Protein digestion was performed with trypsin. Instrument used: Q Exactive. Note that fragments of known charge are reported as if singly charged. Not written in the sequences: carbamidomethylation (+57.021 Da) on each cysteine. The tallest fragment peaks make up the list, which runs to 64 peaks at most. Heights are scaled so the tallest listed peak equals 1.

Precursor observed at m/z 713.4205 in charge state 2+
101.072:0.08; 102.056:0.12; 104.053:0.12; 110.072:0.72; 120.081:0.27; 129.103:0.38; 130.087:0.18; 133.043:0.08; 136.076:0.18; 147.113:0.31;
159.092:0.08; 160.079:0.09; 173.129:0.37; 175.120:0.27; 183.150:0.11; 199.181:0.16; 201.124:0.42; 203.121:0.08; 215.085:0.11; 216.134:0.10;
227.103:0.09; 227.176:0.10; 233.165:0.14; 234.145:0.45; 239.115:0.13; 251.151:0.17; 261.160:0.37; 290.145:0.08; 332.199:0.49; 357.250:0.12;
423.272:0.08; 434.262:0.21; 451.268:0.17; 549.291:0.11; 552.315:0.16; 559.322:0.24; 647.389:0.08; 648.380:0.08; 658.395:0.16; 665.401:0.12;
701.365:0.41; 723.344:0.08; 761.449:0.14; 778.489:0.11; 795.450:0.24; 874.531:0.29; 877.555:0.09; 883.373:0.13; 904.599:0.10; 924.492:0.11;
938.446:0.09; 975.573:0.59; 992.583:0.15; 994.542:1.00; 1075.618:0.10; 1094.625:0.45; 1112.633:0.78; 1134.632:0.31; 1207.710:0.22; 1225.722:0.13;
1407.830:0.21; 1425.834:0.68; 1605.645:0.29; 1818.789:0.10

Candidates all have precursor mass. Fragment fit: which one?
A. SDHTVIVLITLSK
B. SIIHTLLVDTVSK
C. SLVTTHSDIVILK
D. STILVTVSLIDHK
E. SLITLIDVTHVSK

Candidate B, SIIHTLLVDTVSK. Matched b and y ion counts: 2 for A, 16 for B, 3 for C, 1 for D and 5 for E.

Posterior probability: 99%
Labelled peaks: 110.072 imm. H, 129.103 y(1)-18, 130.087 y(1)-17, 147.113 y(1), 173.129 a(2), 199.181 int II-28, 201.124 b(2), 216.134 y(2)-18, 227.176 int II, 234.145 y(2), 239.115 int HT, 251.151 int IH, 423.272 a(4), 434.262 y(4), 451.268 b(4), 549.291 y(5), 552.315 b(5), 647.389 b(6)-18, 665.401 b(6), 761.449 y(7), 778.489 b(7), 874.531 y(8), 877.555 b(8), 975.573 y(9), 992.583 b(9), 1075.618 b(10)-18, 1094.625 y(10)-18, 1112.633 y(10), 1207.710 y(11)-18, 1225.722 y(11), 1425.834 parent